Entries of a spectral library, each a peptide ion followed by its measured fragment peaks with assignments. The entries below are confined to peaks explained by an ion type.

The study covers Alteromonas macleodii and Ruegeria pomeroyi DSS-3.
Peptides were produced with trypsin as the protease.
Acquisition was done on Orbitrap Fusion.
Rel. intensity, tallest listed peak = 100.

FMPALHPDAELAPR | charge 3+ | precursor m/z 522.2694
169.10 21 internal-PA
175.12 10 y1
185.09 2 internal-PD-CO
213.09 6 internal-PD
223.15 9 internal-LH-CO
235.12 5 internal-HP
251.12 55 a2
251.15 8 internal-LH
255.14 9 y2-NH3
272.17 9 y2
279.12 6 b2
282.18 10 internal-PAL
284.12 4 internal-PDA
322.19 8 internal-ALH
343.21 8 y3
413.17 4 internal-PDAE
419.24 21 internal-PALH
429.57 6 y12+++
434.73 10 y8++
456.29 16 y4
494.25 9 y9-H2O++
503.26 16 y9++
559.80 3 y10++
585.34 6 y5
595.32 6 y11++
597.29 3 internal-PDAELA
643.84 22 y12++
656.37 29 y6
771.40 12 y7
868.45 100 y8
1005.51 10 y9
1118.60 3 y10
Match probability: 99%

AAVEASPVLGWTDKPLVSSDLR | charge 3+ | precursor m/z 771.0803
159.09 13 imm W
175.12 24 y1
242.15 34 b3
284.16 16 internal-SPV
288.20 100 y2
300.16 21 internal-AVE
310.21 10 internal-PVL
355.20 10 internal-ASPV
371.19 18 b4
577.29 20 y5
676.36 11 y6
737.39 18 y13++
793.93 24 y14++
886.50 72 y8
891.99 55 y16++
935.51 32 y17++
971.02 29 y18++
1026.53 23 y19-H2O++
1035.55 22 y19++
1129.62 17 y10
1230.67 34 y11
1416.75 13 y12
1473.77 45 y13
1586.86 12 y14
1587.85 13 y14 isotope
Match probability: 99%

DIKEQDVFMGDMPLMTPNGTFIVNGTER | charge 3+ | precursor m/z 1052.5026
175.12 7 y1
183.15 13 internal-PL-CO
201.12 6 a2
211.14 18 internal-PL
212.10 7 internal-PN
233.10 4 internal-MT
269.12 4 internal-PNG
304.10 9 internal-MGD
342.18 10 internal-MPL
370.17 4 internal-TPNG
443.23 8 internal-PLMT
451.17 8 internal-FMGD
462.23 8 y4
486.25 4 b4
501.23 3 internal-KEQD
559.25 3 y5-NH3
576.27 16 y5
614.31 6 b5
643.83 4 y12-H2O++
644.33 6 y12-NH3++
652.83 17 y12++
675.34 23 y6
703.36 6 y13++
729.34 5 b6
788.43 16 y7
810.40 3 b7-H2O
828.41 8 b7
873.95 4 y16++
935.49 17 y8
975.48 6 b8
1036.55 7 y9
1093.56 15 y10
1106.52 4 b9
1207.61 11 y11
1278.57 13 b11
1286.65 6 y12-H2O
1287.64 10 y12-NH3
1304.66 100 y12
1391.61 4 b12-H2O
1405.71 26 y13
1409.61 11 b12
1536.75 11 y14
1649.83 4 y15
1746.88 7 y16
Match probability: 99%

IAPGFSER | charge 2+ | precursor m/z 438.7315
155.08 18 internal-PG
157.13 23 a2
158.09 9 y1-NH3
175.12 42 y1
185.13 13 b2
226.12 8 internal-APG
302.15 4 internal-PGF
346.67 80 y6++
374.16 3 y3-NH3
391.19 16 y3
538.26 27 y4
595.28 100 y5
675.31 4 y6-NH3
692.33 58 y6
763.37 6 y7
Match probability: 99%